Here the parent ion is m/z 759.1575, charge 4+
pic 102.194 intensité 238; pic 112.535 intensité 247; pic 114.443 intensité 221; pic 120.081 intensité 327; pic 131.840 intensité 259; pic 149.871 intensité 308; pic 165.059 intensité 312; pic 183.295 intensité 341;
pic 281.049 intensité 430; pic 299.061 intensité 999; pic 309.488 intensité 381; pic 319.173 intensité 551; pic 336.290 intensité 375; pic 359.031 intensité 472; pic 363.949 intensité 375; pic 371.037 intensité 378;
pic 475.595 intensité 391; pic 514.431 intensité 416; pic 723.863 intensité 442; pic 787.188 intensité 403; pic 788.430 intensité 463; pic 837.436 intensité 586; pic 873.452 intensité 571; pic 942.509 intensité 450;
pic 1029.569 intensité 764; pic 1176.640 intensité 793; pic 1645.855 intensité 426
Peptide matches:
1. IHTPPAKANC[+57.0215]VAWLGGAIFGALQDILGSR	60%
Neutral mass: 3032.601 Da
Annotated peaks: 319.17 = y3 +GSR; 788.43 = y7; 1029.57 = y10 +GAL; 1176.64 = y11 +F; 723.86 = b13^2; 837.44 = b16^2 +LGG; 120.08 = imm. F

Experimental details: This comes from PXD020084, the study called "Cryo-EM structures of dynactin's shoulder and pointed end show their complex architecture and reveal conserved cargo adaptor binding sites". Species: Homo sapiens. Recorded for this sample: run type: fraction series; material: purified dynactin complex from brain; treatment: BS3 crosslinking; dose: 1.5 mM BS3; time: 2 hours crosslinking at 4 °C; extract: strong cation exchange crosslink enrichment; fraction: SCX fractions 24-27. Enzymatic digestion was performed using trypsin. Instrument | Orbitrap Fusion Lumos.